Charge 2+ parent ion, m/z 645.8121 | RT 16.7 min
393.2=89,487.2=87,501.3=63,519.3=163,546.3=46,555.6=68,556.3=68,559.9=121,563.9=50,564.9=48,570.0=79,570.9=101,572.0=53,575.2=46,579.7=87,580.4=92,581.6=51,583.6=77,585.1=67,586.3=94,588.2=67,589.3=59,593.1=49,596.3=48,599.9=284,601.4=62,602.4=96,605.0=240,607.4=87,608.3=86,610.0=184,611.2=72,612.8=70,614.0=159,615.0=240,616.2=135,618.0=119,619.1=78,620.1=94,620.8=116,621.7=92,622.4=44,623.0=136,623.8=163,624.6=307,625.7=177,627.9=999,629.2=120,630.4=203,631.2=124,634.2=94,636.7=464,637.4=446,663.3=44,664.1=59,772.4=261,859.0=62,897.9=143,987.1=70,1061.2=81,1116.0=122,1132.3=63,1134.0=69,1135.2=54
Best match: [+229.1629]-YYSESQER
Confidence in the match: 98%
Could also be: -
Modifications: a TMT 6/10/11-plex tag on the N-terminus
Calculated mass: 1289.6091 Da
Share of listed intensity explained: 14%
Bonds covered: 5 of 7
From protein: 3'-5' RNA nuclease TATDN2 (TATDN2, Q93075)
Species: Homo sapiens
Neutral mass: 1289.610 Da
Order taken from the database: S3-E4, E7-R8
Fragment assignments:
393.2=89 (b(1)),487.2=87 (?),501.3=63 (?),519.3=163 (y(4)),546.3=46 (?),555.6=68 (?),556.3=68 (b(2)),559.9=121 (?),563.9=50 (?),564.9=48 (?),570.0=79 (?),570.9=101 (?),572.0=53 (?),575.2=46 (?),579.7=87 (?),580.4=92 (?),581.6=51 (?),583.6=77 (?),585.1=67 (?),586.3=94 (?),588.2=67 (?),589.3=59 (?),593.1=49 (?),596.3=48 (?),599.9=284 (?),601.4=62 (?),602.4=96 (?),605.0=240 (?),607.4=87 (?),608.3=86 (?),610.0=184 (?),611.2=72 (?),612.8=70 (?),614.0=159 (?),615.0=240 (a(3)),616.2=135 (?),618.0=119 (?),619.1=78 (?),620.1=94 (?),620.8=116 (?),621.7=92 (?),622.4=44 (?),623.0=136 (?),623.8=163 (?),624.6=307 (?),625.7=177 (?),627.9=999 (?),629.2=120 (?),630.4=203 (?),631.2=124 (?),634.2=94 (?),636.7=464 (precursor-H2O++),637.4=446 (?),663.3=44 (?),664.1=59 (?),772.4=261 (?),859.0=62 (b(5)),897.9=143 (?),987.1=70 (b(6)),1061.2=81 (?),1116.0=122 (?),1132.3=63 (?),1134.0=69 (?),1135.2=54 (?)

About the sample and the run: The sample analysed here came from Homo sapiens. The proteins underwent trypsin digestion. Spectra were acquired by CID fragmentation; the instrument was Orbitrap Fusion. Fragment tolerance: 0.5 m/z.